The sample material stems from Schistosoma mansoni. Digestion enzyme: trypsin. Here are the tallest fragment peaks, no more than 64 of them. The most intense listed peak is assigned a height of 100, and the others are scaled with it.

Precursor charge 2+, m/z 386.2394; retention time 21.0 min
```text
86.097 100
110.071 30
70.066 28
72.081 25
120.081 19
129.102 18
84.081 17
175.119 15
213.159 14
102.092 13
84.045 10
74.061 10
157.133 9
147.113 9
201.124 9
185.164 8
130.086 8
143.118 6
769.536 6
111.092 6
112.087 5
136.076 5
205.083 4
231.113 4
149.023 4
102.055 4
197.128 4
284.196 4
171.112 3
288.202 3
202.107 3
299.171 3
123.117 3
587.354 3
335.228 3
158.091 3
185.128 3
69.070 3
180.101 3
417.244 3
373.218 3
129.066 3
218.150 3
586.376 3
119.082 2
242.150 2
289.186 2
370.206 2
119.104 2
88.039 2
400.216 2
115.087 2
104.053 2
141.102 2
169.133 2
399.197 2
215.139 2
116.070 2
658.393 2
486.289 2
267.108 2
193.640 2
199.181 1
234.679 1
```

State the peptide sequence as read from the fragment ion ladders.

In neutral form, the 2+ precursor at m/z 386.2394 has a mass of 770.464 Da.

y ions: C-terminus first, starting mass water plus a proton (19.018):
y1 147.113: +128.095 = K
y2 218.150: +71.037 = A
y3 289.186: +71.036 = A
y4 417.244: +128.058 = Q
y6 587.354: +170.110 = a mass that would fit A + V, or G + L/I
y7 658.393: +71.039 = A
From the final y ion to the full peptide (MH+): 113.08 = L/I

From a start of one proton (1.007), the b ions read from the N-terminal end:
b2 185.128: +184.121 = a mass that would fit A + L/I
b3 242.150: +57.022 = G

Joining the ladders at b 242.150 and y 417.244: 113.08 = L/I

Spectrum assigned to LAGIQAAK (calc. 770.465 Da). The ladders do not distinguish L from I.

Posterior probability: 99%
Peak assignments:
m/z 84.045: imm Q-NH3
m/z 84.081: imm K-NH3
m/z 86.097: imm L/I
m/z 129.102: y1-H2O
m/z 130.086: y1-NH3
m/z 147.113: y1
m/z 157.133: a2
m/z 185.128: b2
m/z 201.124: y2-NH3
m/z 218.150: y2
m/z 242.150: b3
m/z 289.186: y3
m/z 299.171: internal-GIQ
m/z 370.206: internal-AGIQ
m/z 400.216: y4-NH3
m/z 417.244: y4
m/z 587.354: y6
m/z 658.393: y7